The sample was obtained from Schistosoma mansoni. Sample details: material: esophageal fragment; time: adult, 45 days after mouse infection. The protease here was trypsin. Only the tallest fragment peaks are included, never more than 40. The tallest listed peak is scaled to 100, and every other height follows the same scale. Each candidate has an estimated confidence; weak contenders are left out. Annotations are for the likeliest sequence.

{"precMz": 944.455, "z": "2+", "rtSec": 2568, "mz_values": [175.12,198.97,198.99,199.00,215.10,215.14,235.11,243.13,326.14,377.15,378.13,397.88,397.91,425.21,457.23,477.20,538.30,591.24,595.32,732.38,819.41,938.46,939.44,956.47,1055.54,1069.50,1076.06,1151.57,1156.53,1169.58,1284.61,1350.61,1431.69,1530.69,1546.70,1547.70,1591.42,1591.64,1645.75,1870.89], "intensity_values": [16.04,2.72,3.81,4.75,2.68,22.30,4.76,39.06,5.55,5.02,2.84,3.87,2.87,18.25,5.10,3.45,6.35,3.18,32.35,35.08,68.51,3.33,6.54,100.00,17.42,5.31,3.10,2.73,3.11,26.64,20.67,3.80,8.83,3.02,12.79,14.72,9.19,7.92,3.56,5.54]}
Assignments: 175.12 = y1; 425.21 = y3; 538.30 = y4; 595.32 = y5; 732.38 = y6; 819.41 = y7; 956.47 = y8; 1055.54 = y9; 1169.58 = y10; 1284.61 = y11; 1431.69 = y12; 1546.70 = y13; 243.13 = b2; 457.23 = b4; 1069.50 = b9; 1156.53 = b10; 1350.61 = b12; 938.46 = y8-H2O; 939.44 = y8-NH3; 1151.57 = y10-H2O; 215.14 = a2; 215.10 = int(VD); 377.15 = int(FDN); 378.13 = int(DFD); 477.20 = int(VDFD); 1547.70 = y13 13C
First choice: LEVDFDNVHSHGISYR
Match confidence: almost certain, 99%
PTMs: none
Elemental formula: C83H122N24O27
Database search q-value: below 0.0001
From protein: Ig domain-containing protein (C4Q5U5)
Species: Schistosoma mansoni
Precursor neutral mass: 1886.895 Da